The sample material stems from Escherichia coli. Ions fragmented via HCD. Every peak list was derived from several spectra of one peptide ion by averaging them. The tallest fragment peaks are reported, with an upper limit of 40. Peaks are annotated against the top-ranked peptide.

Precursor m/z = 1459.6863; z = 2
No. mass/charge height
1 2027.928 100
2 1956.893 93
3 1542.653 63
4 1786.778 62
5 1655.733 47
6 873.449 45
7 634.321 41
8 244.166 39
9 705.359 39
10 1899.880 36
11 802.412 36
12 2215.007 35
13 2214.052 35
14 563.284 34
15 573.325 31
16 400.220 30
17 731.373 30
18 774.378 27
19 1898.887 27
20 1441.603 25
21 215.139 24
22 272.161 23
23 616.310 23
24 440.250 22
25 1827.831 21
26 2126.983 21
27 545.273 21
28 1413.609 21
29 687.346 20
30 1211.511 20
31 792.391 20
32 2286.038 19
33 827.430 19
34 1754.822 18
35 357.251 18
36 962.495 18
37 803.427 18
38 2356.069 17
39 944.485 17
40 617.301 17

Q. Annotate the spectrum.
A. 244.166 -> y2 +PK, 357.251 -> y3 +L, 573.325 -> y5 +TD, 803.427 -> y7 +MV, 1211.511 -> y8 +C(+305.07), 1441.603 -> y10 +TE, 1542.653 -> y11 +T, 1655.733 -> y12 +I, 1786.778 -> y13 +M, 1956.893 -> y15 +GL, 2027.928 -> y16 +A, 2126.983 -> y17 +V, 272.161 -> b3 +SAL, 400.220 -> b4 +Q, 563.284 -> b5 +Y, 634.321 -> b6 +A, 705.359 -> b7 +A, 792.391 -> b8 +S, 962.495 -> b10 +VA, 545.273 -> b5-H2O, 616.310 -> b6-H2O, 617.301 -> b6-NH3, 687.346 -> b7-H2O, 774.378 -> b8-H2O, 873.449 -> b9-H2O, 944.485 -> b10-H2O, 215.139 -> internal IT

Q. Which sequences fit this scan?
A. SALQYAASVAGLMITTEC(+305.07)MVTDLPK, probability 99%